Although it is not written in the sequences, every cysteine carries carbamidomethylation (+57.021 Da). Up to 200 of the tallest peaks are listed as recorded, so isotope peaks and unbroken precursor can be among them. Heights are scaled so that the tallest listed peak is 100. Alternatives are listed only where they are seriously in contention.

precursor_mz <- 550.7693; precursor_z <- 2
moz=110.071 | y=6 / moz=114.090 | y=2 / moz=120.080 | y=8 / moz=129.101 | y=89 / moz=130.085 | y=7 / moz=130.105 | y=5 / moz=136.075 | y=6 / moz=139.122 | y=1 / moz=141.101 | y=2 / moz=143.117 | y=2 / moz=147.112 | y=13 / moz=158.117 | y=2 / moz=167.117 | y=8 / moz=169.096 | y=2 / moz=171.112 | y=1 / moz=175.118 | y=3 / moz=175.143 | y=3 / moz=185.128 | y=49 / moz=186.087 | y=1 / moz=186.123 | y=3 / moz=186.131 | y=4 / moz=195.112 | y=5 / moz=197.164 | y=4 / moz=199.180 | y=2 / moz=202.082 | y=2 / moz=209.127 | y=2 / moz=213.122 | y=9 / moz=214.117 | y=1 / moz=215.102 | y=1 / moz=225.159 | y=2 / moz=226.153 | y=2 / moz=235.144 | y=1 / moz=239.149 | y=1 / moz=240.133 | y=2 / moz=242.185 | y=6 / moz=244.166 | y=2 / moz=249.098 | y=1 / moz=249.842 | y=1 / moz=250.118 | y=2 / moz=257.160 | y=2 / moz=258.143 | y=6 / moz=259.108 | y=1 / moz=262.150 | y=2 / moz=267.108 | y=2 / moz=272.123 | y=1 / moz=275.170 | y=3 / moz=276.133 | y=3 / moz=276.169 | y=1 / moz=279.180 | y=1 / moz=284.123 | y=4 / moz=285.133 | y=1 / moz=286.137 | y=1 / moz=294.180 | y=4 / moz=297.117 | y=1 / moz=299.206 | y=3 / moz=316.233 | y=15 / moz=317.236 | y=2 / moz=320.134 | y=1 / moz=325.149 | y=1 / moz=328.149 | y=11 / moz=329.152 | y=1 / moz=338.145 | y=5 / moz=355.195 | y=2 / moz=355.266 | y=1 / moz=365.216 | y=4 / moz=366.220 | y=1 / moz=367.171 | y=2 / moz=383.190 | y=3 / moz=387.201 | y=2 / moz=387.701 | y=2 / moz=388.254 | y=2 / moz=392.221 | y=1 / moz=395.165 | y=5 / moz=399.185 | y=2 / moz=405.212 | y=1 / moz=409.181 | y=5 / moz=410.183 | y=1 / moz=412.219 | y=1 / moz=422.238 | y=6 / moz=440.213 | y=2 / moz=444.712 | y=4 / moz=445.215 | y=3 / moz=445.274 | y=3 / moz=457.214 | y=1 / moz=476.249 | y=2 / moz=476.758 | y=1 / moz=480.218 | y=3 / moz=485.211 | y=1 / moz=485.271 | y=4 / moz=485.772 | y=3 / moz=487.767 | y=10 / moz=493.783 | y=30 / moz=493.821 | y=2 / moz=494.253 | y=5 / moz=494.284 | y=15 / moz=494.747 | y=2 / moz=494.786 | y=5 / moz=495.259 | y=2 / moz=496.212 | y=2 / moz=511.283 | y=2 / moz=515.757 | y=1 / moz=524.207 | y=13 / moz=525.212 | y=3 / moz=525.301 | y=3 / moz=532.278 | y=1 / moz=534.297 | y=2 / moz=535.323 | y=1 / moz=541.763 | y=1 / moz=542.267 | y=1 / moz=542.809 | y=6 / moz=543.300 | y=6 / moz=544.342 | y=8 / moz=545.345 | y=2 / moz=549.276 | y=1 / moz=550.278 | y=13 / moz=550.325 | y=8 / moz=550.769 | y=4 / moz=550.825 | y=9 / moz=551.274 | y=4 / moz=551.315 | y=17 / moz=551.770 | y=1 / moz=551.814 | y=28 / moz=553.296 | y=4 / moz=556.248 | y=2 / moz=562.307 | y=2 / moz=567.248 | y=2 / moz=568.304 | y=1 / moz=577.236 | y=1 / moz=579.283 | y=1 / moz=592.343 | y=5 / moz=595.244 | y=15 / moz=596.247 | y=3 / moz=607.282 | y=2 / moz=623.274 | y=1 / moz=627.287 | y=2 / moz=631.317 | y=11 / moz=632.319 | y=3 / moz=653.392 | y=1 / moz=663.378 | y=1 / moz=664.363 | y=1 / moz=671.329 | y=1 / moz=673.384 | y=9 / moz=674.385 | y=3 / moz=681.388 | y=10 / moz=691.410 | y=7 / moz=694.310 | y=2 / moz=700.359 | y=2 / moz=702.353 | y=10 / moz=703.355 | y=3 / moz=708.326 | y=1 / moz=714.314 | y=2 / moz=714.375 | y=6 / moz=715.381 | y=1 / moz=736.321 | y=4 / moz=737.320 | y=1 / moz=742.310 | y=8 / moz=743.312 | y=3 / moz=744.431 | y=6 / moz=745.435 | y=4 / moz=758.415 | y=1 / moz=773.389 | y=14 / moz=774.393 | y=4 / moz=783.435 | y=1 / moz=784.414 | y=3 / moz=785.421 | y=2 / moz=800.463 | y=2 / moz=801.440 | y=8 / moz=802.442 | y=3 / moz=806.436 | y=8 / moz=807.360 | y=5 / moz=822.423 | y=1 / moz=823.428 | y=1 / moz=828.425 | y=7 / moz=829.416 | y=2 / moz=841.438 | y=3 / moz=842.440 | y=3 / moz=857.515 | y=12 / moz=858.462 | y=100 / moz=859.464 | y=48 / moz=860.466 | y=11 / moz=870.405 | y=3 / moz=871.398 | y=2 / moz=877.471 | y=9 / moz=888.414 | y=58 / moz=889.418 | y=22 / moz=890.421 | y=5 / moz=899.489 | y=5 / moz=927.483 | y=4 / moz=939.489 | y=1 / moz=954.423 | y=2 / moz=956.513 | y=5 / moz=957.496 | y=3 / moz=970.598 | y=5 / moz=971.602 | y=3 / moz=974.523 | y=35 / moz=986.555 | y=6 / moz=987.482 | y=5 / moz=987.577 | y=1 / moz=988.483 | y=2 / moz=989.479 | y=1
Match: [Acetyl]-AVDAAHEAFK - 0.65
Interpreted peaks: 110.071 -> imm. H | 120.080 -> imm. F | 129.101 -> y1-H2O+ | 130.085 -> y1-NH3+ | 130.105 -> y1-H2O+ 13C | 147.112 -> y1+ | 185.128 -> a2+ | 186.131 -> a2+ 13C | 195.112 -> b2-H2O+ | 213.122 -> b2+ | 276.169 -> y2-H2O+ | 286.137 -> int. VDA | 294.180 -> y2+ | 320.134 -> int. AHE-H2O | 328.149 -> b3+ | 329.152 -> b3+ 13C | 338.145 -> int. AHE | 365.216 -> y3+ | 366.220 -> y3+ 13C | 387.201 -> y7++ | 387.701 -> y7++ 13C | 395.165 -> int. DAAH | 399.185 -> b4+ | 409.181 -> int. AAHE | 410.183 -> int. AAHE 13C | 444.712 -> y8++ | 445.215 -> y8++ 13C | 476.249 -> y4-H2O+ | 485.211 -> int. HEAF | 494.253 -> y4+ | 541.763 -> parent-H2O++ | 542.267 -> parent-H2O++ 13C | 550.769 -> parent++ | 551.274 -> parent++ 13C | 579.283 -> a6+ | 607.282 -> b6+ | 631.317 -> y5+ | 632.319 -> y5+ 13C | 702.353 -> y6+ | 703.355 -> y6+ 13C | 708.326 -> a7+ | 736.321 -> b7+ | 737.320 -> b7+ 13C | 773.389 -> y7+ | 774.393 -> y7+ 13C | 807.360 -> b8+ | 870.405 -> y8-H2O+ | 871.398 -> y8-NH3+ | 888.414 -> y8+ | 889.418 -> y8+ 13C | 890.421 -> y8+ 13C2 | 954.423 -> b9+ | 987.482 -> y9+ | 988.483 -> y9+ 13C | 989.479 -> y9+ 13C2

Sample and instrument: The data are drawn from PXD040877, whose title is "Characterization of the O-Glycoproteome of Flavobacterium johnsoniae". The sample comes from Flavobacterium johnsoniae UW101. Digestion of the proteins employed trypsin. Which instrument? Orbitrap Fusion Lumos.